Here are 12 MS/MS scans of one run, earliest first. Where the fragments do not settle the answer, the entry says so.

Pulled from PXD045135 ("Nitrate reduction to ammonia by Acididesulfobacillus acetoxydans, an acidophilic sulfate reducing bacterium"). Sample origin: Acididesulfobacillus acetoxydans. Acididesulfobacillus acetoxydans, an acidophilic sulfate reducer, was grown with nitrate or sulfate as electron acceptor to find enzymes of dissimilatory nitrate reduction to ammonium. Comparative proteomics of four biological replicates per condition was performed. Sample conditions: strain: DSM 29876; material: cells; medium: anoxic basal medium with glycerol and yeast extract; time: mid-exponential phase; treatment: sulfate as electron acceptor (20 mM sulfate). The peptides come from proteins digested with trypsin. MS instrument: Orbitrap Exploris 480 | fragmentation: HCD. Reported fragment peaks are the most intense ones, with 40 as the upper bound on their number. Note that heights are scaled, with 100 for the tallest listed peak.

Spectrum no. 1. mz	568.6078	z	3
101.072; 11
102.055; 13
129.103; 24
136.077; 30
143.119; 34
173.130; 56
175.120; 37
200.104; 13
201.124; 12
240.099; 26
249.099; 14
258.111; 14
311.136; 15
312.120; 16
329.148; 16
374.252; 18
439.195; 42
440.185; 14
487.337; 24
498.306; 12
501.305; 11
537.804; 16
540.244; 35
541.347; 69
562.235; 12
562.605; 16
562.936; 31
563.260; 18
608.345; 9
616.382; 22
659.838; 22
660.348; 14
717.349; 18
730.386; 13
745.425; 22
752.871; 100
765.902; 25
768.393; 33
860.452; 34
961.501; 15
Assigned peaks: y_1 +R = 175.12, y_3 +AK = 374.25, y_4 +L = 487.34, y_5 +E = 616.38, y_6 +E = 745.43, y_7 +D = 860.45, y_8 +T = 961.50, b_2-NH3 = 249.10, b_5-H2O = 562.24, a_1 = 101.07, p-H2O+++ = 562.61, p-NH3+++ = 562.94, immonium E = 102.06, immonium Y = 136.08
Peptide candidates:
1. QHEANYTDEELAKR - 0.99
Mods: none | Protein: Formate--tetrahydrofolate ligase (fhs, A0A8S0VVP6) | Protein positions: 157-170 | Protein's organism: Acididesulfobacillus acetoxydans | Cleavage: one end was not made by the enzyme | Residues the ladder does not order: Q1-Y6, A12-K13

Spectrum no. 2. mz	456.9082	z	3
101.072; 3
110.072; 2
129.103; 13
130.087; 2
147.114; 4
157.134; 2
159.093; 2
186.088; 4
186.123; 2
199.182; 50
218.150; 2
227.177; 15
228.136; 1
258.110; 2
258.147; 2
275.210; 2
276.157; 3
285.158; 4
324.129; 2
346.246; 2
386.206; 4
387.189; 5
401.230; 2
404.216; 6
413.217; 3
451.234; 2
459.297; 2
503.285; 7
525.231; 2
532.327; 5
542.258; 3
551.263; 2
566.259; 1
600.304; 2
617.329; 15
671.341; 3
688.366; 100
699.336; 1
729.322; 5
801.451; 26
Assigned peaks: y_1 +K = 147.11, y_2 +K = 275.21, y_3 +A = 346.25, y_4 +W = 532.33, b_3 +ADH = 324.13, b_5 +IN = 551.26, y_1-H2O = 129.10, y_1-NH3 = 130.09, p-NH3+++ = 451.23, immonium Q = 101.07, immonium H = 110.07, immonium W = 159.09
Peptide candidates:
1. ADHINTGQWAKK - 0.90
Mods: none | Protein: Phosphoserine aminotransferase (serC, A0A8S0XUR1) | Protein positions: 90-101 | Protein's organism: Acididesulfobacillus acetoxydans | Cleavage: one end was not made by the enzyme | Residues the ladder does not order: A1-H3, I4-N5, T6-Q8

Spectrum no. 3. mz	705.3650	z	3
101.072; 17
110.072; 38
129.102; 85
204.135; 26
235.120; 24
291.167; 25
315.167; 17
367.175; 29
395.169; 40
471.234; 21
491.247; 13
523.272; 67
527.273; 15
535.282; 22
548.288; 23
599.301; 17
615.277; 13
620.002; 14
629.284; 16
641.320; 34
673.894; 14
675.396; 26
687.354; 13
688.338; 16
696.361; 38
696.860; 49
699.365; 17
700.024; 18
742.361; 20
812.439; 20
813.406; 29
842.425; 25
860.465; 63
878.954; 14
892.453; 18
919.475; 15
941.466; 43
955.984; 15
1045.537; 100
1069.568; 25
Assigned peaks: y_2 +GK = 204.14, y_9 = 1045.54, y_9++ = 523.27, y_15++ = 860.47, b_4 = 395.17, b_6 +PH = 629.28, b_7 +L = 742.36, b_8 +A = 813.41, b_9 +Q = 941.47, b_9++ = 471.23, b_10 +K = 1069.57, b_10++ = 535.28, b_15++ = 842.43, b_17++ +VQ = 955.98, y_1-H2O = 129.10, y_3-NH3 = 315.17, a_2 = 101.07, a_4 = 367.18, p-H2O+++ = 699.37, int. HP = 235.12, int. PEVW[Dioxidation]A = 615.28, int. PHLAQK = 675.40, immonium H = 110.07
Peptide candidates:
1. GAEHPHLAQKPEVW[Dioxidation]AVQGK - 0.35
2. something unlisted - 0.65

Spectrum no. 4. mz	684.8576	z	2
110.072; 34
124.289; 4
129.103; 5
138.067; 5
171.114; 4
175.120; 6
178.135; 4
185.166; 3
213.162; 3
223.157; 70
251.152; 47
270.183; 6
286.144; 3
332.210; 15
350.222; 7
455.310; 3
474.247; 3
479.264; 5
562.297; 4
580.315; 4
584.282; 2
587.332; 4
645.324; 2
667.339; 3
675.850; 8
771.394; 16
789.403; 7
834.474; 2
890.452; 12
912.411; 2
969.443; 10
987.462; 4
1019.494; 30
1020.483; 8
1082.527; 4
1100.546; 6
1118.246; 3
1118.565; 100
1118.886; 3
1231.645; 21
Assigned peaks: y_1 +R = 175.12, y_4 +NNA = 474.25, y_5 +L = 587.33, y_6 +W[Oxidation] = 789.40, y_7 +T = 890.45, y_8 +E = 1019.49, y_9 +V = 1118.57, y_10 +I = 1231.65, b_2 +HI = 251.15, b_3 +V = 350.22, b_4 +E = 479.26, b_5 +T = 580.32, y_9-H2O = 1100.55, b_3-H2O = 332.21, b_5-H2O = 562.30, a_2 = 223.16, p-H2O++ = 675.85, int. IV-CO = 185.17, int. IV = 213.16, immonium H = 110.07
Peptide candidates:
1. HIVETW[Oxidation]LNNAR - 0.90
Mods: oxidation on W6 | Protein: Sulfite reductase (NADPH) (DEACI_0669, A0A8S0X3E4) | Protein positions: 294-304 | Protein's organism: Acididesulfobacillus acetoxydans | Residues the ladder does not order: N8-A10

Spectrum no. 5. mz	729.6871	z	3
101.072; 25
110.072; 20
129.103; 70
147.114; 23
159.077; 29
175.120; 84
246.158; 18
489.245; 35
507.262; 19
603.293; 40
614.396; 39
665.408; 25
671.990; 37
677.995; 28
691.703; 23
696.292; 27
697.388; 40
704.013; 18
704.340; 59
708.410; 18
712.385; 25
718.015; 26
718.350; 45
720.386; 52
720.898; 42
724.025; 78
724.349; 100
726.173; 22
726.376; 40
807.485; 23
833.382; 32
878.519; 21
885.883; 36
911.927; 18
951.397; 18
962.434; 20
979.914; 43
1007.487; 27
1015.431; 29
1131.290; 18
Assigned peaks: y_1 +R = 175.12, y_2 +A = 246.16, y_5 +GGE = 489.25, y_6 +N = 603.29, y_7 +T = 704.34, y_8 +E = 833.38, y_9 +E = 962.43, b_7 = 708.41, b_8 +V = 807.49, b_9 +A = 878.52, immonium Q = 101.07
Peptide candidates:
1. IAQGPLQVASGSDEETNGGEAR via the M+1 peak - 0.90
Mods: none | Protein: Translation initiation factor IF-2 (infB, A0A8S0W4N6) | Protein positions: 86-107 | Protein's organism: Acididesulfobacillus acetoxydans | Residues the ladder does not order: I1-Q7, S10-D13, G18-E20

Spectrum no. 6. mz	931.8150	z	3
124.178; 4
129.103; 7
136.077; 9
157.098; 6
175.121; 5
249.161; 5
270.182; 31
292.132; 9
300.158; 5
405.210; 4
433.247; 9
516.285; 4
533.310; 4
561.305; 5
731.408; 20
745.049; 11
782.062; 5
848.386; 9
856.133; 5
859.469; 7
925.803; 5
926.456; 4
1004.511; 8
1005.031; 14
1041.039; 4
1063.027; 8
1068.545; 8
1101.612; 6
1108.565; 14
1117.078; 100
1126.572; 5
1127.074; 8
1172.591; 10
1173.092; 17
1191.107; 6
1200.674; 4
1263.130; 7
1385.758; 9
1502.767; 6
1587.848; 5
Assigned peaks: y_1 +R = 175.12, y_5 = 533.31, y_7 +PT = 731.41, y_8 +Q = 859.47, y_10 +NK = 1101.61, y_11 +V = 1200.67, y_13 +GQ = 1385.76, y_19++ = 1004.51, y_21++ +GA = 1068.55, y_22++ +P = 1117.08, b_2 +GV = 157.10, b_3 +I = 270.18, b_4 +Y = 433.25, b_5 +Q = 561.31, y_5-NH3 = 516.29, y_22-NH3++ = 1108.57, y_23-NH3++ = 1172.59, a_2 = 129.10, p-H2O+++ = 925.80, int. YQ = 292.13, immonium Y = 136.08, y_23-NH3++ iso1 = 1173.09
Peptide candidates:
1. GVIYQPGAFSSVSDGQVNKQPTASSIR - 0.99
Mods: none | Protein: Spore cortex-lytic enzyme (DEACI_0390, A0A8S0VVL5) | Protein positions: 156-182 | Protein's organism: Acididesulfobacillus acetoxydans | Cleavage: one end was not made by the enzyme | Residues the ladder does not order: G1-V2, G7-A8, F9-D14, G15-Q16, N18-K19, P21-T22, A23-I26

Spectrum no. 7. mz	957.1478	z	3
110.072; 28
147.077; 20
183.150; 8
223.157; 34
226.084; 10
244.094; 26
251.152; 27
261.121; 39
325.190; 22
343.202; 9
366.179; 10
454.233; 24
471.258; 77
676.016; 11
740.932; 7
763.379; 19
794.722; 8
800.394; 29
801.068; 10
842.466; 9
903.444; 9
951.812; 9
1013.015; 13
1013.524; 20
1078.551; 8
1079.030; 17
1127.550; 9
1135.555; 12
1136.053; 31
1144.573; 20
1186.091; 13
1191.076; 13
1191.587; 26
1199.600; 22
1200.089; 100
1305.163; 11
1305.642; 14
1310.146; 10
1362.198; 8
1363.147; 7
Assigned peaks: y_1 +Q = 147.08, y_2 +N = 261.12, y_4 +PL = 471.26, y_22++ = 1310.15, b_2 +HI = 251.15, b_3 +D = 366.18, b_12++ = 740.93, b_17++ = 1013.52, b_18++ +M = 1079.03, b_19++ +N = 1136.05, b_20++ +Q = 1200.09, b_22++ +PL = 1305.16, b_23++ +N = 1362.20, y_2-NH3 = 244.09, y_4-NH3 = 454.23, b_19-NH3++ = 1127.55, b_20-H2O++ = 1191.08, b_20-NH3++ = 1191.59, a_2 = 223.16, int. PLN = 325.19, immonium H = 110.07
Peptide candidates:
1. HIDVLNN[Deamidated]RLKYISDNNDMNQPLNQ - 0.30
2. HIDVLN[Deamidated]NRLKYISDNNDMNQPLNQ - 0.20
3. HIDVLNNRLKYISDNNDMNQPLNQ via the M+1 peak - 0.10
4. HIDVLNNRLKYISDN[Deamidated]NDMNQPLNQ - 0.10
5. something unlisted - 0.30

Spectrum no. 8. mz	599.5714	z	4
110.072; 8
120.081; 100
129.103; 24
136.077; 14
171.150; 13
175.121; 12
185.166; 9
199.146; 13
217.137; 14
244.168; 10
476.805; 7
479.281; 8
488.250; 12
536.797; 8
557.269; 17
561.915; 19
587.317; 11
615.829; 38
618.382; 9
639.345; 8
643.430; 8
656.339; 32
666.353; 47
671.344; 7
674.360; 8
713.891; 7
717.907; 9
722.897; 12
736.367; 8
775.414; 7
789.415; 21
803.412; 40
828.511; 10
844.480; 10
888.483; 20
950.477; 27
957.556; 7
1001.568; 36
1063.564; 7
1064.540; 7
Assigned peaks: y_1 +R = 175.12, y_5 = 643.43, y_7 +NA = 828.51, y_8 +E = 957.56, y_8++ = 479.28, y_9++ +D = 536.80, y_10++ +T = 587.32, y_11++ +G = 615.83, y_12++ +T = 666.35, y_13++ +L = 722.90, b_5 = 557.27, b_6 +V = 656.34, b_7 +F = 803.41, b_8 +F = 950.48, b_9 +L = 1063.56, y_13-H2O++ = 713.89, a_7 = 775.41, immonium F = 120.08
Peptide candidates:
1. LRGDDVFFLTGTDENAQKIVR via the M+1 peak - 0.99
Mods: none | Protein: Methionine--tRNA ligase (metG, A0A8S0WVU4) | Protein positions: 67-87 | Protein's organism: Acididesulfobacillus acetoxydans | Residues the ladder does not order: L1-D5, N15-A16, Q17-V20

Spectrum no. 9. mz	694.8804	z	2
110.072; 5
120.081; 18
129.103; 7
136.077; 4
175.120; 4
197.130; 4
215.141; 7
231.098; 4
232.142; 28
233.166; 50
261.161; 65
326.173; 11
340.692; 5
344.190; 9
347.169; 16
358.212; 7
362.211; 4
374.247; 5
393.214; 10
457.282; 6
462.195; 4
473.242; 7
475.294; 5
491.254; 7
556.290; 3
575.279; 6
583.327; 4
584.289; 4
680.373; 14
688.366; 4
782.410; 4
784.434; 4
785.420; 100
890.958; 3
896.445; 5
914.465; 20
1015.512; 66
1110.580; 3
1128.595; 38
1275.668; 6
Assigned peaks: y_1 +R = 175.12, y_2 +G = 232.14, y_3 +N[Deamidated] = 347.17, y_4 +D = 462.20, y_5 +L = 575.28, y_6 +L = 688.37, y_7 +P = 785.42, y_7++ = 393.21, y_8 +E = 914.47, y_9 +T = 1015.51, y_10 +I = 1128.60, y_11 +F = 1275.67, b_2 +IF = 261.16, b_3 +I = 374.25, b_4 +T = 475.29, y_8-H2O = 896.45, y_10-H2O = 1110.58, y_10-NH3++ = 556.29, b_4-H2O = 457.28, a_2 = 233.17, int. IT-H2O = 197.13, int. IT = 215.14, int. TE = 231.10, int. FIT = 362.21, int. FITE = 491.25, immonium F = 120.08
Peptide candidates:
1. IFITEPLLDN[Deamidated]GR - 0.99
Mods: deamidation on N10 | Protein: Adenylyl-sulfate reductase (DEACI_0465, A0A8S0XAH9) | Protein positions: 160-171 | Protein's organism: Acididesulfobacillus acetoxydans | Residues the ladder does not order: none

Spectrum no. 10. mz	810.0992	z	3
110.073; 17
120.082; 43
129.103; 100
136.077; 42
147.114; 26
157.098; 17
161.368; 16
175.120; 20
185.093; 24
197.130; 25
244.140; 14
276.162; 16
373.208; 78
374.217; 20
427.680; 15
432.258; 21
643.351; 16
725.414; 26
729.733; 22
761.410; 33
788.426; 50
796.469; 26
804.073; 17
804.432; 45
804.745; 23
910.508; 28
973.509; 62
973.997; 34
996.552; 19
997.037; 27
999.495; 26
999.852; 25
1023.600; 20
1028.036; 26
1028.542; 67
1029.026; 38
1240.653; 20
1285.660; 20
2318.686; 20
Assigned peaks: y_1 +K = 147.11, y_3 +PE = 373.21, y_18++ = 1029.03, b_7 = 796.47, b_8 +N = 910.51, b_9 +I = 1023.60, b_11 +M[Oxidation]D = 1285.66, b_18++ = 1028.04, y_1-H2O = 129.10, y_18-CH4SO++ = 997.04, p-CH4SO+++ = 788.43, p-NH3+++ = 804.07, b_18++ iso1 = 1028.54
Peptide candidates:
1. VRDLLQANIM[Oxidation]DIVNKAEDPEK via the M+1 peak - 0.90
Mods: oxidation on M10 | Protein: PspA/IM30 family (DEACI_2451, A0A8S0WGD1) | Protein positions: 21-41 | Protein's organism: Acididesulfobacillus acetoxydans | Residues the ladder does not order: V1-D3, L4-A7, M10-D11, I12-D18, P19-E20

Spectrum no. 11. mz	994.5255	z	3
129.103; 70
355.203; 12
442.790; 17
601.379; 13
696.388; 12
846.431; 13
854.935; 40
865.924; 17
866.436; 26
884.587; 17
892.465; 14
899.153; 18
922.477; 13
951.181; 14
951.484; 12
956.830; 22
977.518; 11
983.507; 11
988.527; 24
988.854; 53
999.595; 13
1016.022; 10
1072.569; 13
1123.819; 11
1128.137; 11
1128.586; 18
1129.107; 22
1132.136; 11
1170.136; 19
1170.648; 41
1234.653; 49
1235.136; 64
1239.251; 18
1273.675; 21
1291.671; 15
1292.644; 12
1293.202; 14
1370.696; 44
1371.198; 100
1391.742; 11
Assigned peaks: nothing assigned
Peptide candidates: no reliable match

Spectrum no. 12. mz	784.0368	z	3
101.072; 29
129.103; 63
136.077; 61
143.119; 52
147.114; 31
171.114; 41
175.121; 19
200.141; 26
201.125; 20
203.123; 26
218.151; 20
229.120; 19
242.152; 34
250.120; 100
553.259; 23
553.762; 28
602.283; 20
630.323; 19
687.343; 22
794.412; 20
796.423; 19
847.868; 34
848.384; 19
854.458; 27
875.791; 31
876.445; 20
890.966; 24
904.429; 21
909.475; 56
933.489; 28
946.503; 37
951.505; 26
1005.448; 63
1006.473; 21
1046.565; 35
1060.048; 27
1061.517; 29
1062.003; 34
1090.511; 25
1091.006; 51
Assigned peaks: y_1 +R = 175.12, y_6 = 630.32, y_7 +G = 687.34, y_16++ = 847.87, y_17++ +I = 904.43, y_19++ +SD = 1005.45, y_21++ +AV = 1090.51, b_2 +AV = 171.11, b_3 +A = 242.15, a_2 = 143.12, y_21++ iso1 = 1091.01
Peptide candidates:
1. AVAVSDIPAEEMALDIGPASAER + a calcium ion in place of two protons (+37.947 Da) (site open) - 0.40
2. something unlisted - 0.60